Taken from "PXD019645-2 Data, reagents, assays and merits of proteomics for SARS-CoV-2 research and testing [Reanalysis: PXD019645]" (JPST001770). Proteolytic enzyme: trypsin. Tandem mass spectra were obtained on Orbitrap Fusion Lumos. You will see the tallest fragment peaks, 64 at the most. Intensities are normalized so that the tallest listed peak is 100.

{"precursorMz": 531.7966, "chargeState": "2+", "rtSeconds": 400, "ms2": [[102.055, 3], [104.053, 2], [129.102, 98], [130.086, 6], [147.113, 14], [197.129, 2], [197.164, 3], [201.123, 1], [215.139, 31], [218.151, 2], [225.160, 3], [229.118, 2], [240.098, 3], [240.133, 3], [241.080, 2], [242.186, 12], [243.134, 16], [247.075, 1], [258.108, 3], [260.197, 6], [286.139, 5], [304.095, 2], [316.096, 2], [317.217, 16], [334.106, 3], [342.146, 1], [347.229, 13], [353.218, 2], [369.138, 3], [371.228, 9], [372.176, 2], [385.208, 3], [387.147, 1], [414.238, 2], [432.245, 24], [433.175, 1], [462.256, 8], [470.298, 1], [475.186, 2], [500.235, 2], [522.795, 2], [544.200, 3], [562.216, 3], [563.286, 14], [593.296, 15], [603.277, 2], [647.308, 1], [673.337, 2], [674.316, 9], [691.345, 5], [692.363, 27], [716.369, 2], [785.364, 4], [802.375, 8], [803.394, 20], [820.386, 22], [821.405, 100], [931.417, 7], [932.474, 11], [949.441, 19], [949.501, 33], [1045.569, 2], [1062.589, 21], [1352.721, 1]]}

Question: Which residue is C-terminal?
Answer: Residue: lysine (K).

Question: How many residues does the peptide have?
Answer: 9 residues long.

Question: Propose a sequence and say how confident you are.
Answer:
- LKEVMDSLK	99%

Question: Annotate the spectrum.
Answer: 102.06 is immonium E, 104.05 is immonium M, 129.10 is y1-H2O, 130.09 is y1-NH3, 147.11 is y1, 201.12 is int. SL, 225.16 is b2-NH3, 229.12 is int. EV, 242.19 is b2, 247.08 is int. MD, 260.20 is y2, 316.10 is int. MDS-H2O, 334.11 is int. MDS, 347.23 is y3, 353.22 is b3-H2O, 371.23 is b3, 433.18 is int. VMDS, 462.26 is y4, 470.30 is b4, 475.19 is int. EVMD, 522.80 is parent-H2O^2, 593.30 is y5, 692.36 is y6, 716.37 is b6, 803.39 is b7, 821.41 is y7, 932.47 is y8-NH3, 949.50 is y8, 1062.59 is parent